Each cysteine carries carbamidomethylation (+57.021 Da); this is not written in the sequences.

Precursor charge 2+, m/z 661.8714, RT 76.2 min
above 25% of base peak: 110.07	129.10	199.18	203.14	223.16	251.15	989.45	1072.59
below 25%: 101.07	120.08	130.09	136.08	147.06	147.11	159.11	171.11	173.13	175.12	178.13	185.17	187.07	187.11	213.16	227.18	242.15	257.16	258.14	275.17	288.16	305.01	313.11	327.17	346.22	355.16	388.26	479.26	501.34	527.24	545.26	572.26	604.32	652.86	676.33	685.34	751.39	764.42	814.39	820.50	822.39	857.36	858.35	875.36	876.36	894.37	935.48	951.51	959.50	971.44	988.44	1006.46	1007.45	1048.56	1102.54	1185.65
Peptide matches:
#1 HLLDVEDLLQK, confident, 99%
Mods: none | Formula: C59H99N15O19 | Intensity explained: 43% | Backbone bonds with an ion: 8 of 10 | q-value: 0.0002 | Residues whose order the peaks leave open: V5-D7
What each peak is: [(101.07, "imm. Q"), (110.07, "imm. H"), (129.10, "y1-H2O"), (130.09, "y1-NH3"), (147.11, "y1"), (223.16, "a2"), (251.15, "b2"), (257.16, "y2-H2O"), (258.14, "y2-NH3"), (275.17, "y2"), (346.22, "b3-H2O"), (388.26, "y3"), (479.26, "b4"), (501.34, "y4"), (652.86, "precursor-H2O++"), (822.39, "b7"), (935.48, "b8"), (959.50, "y8"), (1048.56, "b9"), (1072.59, "y9"), (1185.65, "y10")]

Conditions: Proteins were cut into peptides with trypsin. Note that the data were acquired on Q Exactive HF-X with HCD fragmentation.